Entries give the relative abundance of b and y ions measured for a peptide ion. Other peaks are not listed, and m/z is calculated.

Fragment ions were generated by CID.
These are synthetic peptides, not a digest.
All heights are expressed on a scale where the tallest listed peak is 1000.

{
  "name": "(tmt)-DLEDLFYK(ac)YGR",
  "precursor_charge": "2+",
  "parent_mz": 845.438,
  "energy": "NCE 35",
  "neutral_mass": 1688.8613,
  "peaks": [[345.20, 340, "b1"], [395.20, 50, "y3"], [458.28, 130, "b2"], [565.31, 70, "y4"], [587.32, 230, "b3"], [702.35, 1000, "b4"], [728.37, 100, "y5"], [729.87, 160, "b9^2+"], [815.43, 250, "b5"], [875.44, 80, "y6"], [962.50, 140, "b6"], [988.53, 430, "y7"], [1103.55, 70, "y8"], [1125.57, 60, "b7"], [1232.59, 30, "y9"], [1295.67, 20, "b8"], [1345.68, 30, "y10"], [1515.76, 10, "b10"]]
}

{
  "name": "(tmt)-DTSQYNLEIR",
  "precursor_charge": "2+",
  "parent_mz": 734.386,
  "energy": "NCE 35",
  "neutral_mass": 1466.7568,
  "peaks": [[288.20, 420, "y2"], [345.20, 200, "b1"], [417.25, 40, "y3"], [446.24, 70, "b2"], [530.33, 40, "y4"], [533.28, 80, "b3"], [644.37, 70, "y5"], [661.34, 340, "b4"], [807.44, 160, "y6"], [824.40, 220, "b5"], [935.49, 100, "y7"], [938.44, 380, "b6"], [1022.53, 190, "y8"], [1051.53, 260, "b7"], [1123.57, 440, "y9"], [1180.57, 1000, "b8"], [1293.65, 210, "b9"]]
}

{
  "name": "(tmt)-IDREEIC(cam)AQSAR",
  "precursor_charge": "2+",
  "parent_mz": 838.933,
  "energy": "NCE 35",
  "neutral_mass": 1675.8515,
  "peaks": [[333.19, 20, "y3"], [343.25, 30, "b1"], [458.28, 320, "b2"], [461.25, 10, "y4"], [532.28, 60, "y5"], [573.29, 40, "b7^2+"], [608.81, 20, "b8^2+"], [610.30, 1000, "y10^2+"], [614.38, 70, "b3"], [667.81, 50, "y11^2+"], [672.84, 100, "b9^2+"], [692.31, 50, "y6"], [716.36, 130, "b10^2+"], [743.42, 150, "b4"], [751.88, 180, "b11^2+"], [805.40, 340, "y7"], [872.47, 200, "b5"], [934.44, 140, "y8"], [985.55, 50, "b6"], [1063.48, 190, "y9"], [1145.58, 10, "b7"], [1216.62, 40, "b8"], [1219.58, 160, "y10"], [1344.68, 50, "b9"], [1431.71, 20, "b10"], [1502.75, 180, "b11"]]
}

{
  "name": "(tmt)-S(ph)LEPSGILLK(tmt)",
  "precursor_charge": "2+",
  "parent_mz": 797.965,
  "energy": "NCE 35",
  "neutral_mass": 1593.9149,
  "peaks": [[376.28, 160, "y1"], [397.17, 70, "b1"], [478.82, 20, "y7^2+"], [489.36, 130, "y2"], [543.34, 10, "y8^2+"], [602.44, 160, "y3"], [639.30, 460, "b3"], [715.53, 40, "y4"], [736.35, 10, "b4"], [772.55, 80, "y5"], [823.38, 20, "b5"], [859.58, 20, "y6"], [880.40, 20, "b6"], [956.63, 1000, "y7"], [993.49, 70, "b7"], [1085.68, 130, "y8"], [1106.57, 50, "b8"], [1198.76, 140, "y9"], [1219.65, 90, "b9"]]
}

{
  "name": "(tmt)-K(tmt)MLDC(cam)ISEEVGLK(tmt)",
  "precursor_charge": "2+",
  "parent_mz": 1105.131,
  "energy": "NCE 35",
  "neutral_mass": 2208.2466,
  "peaks": [[376.28, 170, "y1"], [489.36, 60, "y2"], [546.38, 280, "y3"], [587.43, 210, "b1"], [610.35, 20, "b6^2+"], [645.45, 180, "y4"], [653.87, 20, "b7^2+"], [689.86, 10, "y10^2+"], [718.47, 140, "b2"], [746.40, 10, "y11^2+"], [774.49, 140, "y5"], [782.91, 130, "b9^2+"], [831.55, 100, "b3"], [832.44, 80, "b10^2+"], [860.95, 190, "b11^2+"], [903.53, 90, "y6"], [917.50, 30, "b12^2+"], [946.58, 1000, "b4"], [990.57, 210, "y7"], [1106.61, 40, "b5"], [1219.69, 80, "b6"], [1263.68, 620, "y9"], [1306.73, 30, "b7"], [1378.71, 120, "y10"], [1435.77, 140, "b8"], [1491.79, 70, "y11"], [1564.81, 220, "b9"], [1622.83, 140, "y12"], [1663.88, 190, "b10"], [1720.90, 90, "b11"], [1833.99, 100, "b12"]]
}

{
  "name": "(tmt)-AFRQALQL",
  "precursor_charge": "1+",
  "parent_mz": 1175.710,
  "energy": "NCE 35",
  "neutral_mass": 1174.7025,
  "peaks": [[448.28, 140, "b2"], [572.34, 20, "y5"], [604.38, 460, "b3"], [728.44, 90, "y6"], [732.44, 130, "b4"], [803.47, 130, "b5"], [875.51, 110, "y7"], [916.56, 550, "b6"], [1044.62, 1000, "b7"]]
}

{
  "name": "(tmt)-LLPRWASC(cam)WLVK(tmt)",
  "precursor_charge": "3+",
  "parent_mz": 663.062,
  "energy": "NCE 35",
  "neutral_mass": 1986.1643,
  "peaks": [[188.64, 10, "y1^2+"], [294.72, 10, "y3^2+"], [343.25, 270, "b1"], [355.25, 190, "b4^2+"], [376.28, 790, "y1"], [448.29, 30, "b5^2+"], [456.34, 420, "b2"], [467.77, 10, "y5^2+"], [475.34, 1000, "y2"], [483.81, 120, "b6^2+"], [511.29, 20, "y6^2+"], [527.32, 210, "b7^2+"], [546.81, 50, "y7^2+"], [553.39, 80, "b3"], [588.43, 620, "y3"], [607.34, 490, "b8^2+"], [639.85, 260, "y8^2+"], [700.38, 520, "b9^2+"], [709.49, 60, "b4"], [717.90, 20, "y9^2+"], [756.92, 960, "b10^2+"], [766.42, 710, "y10^2+"], [774.51, 310, "y4"], [806.46, 660, "b11^2+"], [822.97, 700, "y11^2+"], [895.57, 20, "b5"], [934.54, 70, "y5"], [966.61, 40, "b6"], [1021.57, 120, "y6"], [1053.64, 40, "b7"], [1092.61, 50, "y7"], [1213.67, 30, "b8"], [1278.69, 60, "y8"], [1399.75, 40, "b9"], [1512.83, 50, "b10"], [1611.90, 40, "b11"]]
}

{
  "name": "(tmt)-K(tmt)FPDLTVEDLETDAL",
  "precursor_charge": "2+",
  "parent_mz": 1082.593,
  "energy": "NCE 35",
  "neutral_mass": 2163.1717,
  "peaks": [[587.43, 70, "b1"], [630.39, 60, "b7^2+"], [694.91, 120, "b8^2+"], [734.50, 70, "b2"], [752.43, 670, "b9^2+"], [808.97, 190, "b10^2+"], [873.49, 440, "b11^2+"], [924.01, 80, "b12^2+"], [946.58, 200, "b4"], [981.53, 1000, "b13^2+"], [1004.48, 10, "y9"], [1017.05, 490, "b14^2+"], [1059.66, 30, "b5"], [1160.71, 40, "b6"], [1259.78, 60, "b7"], [1388.82, 40, "b8"], [1430.69, 10, "y13"], [1503.85, 40, "b9"], [1616.93, 20, "b10"], [1745.97, 10, "b11"]]
}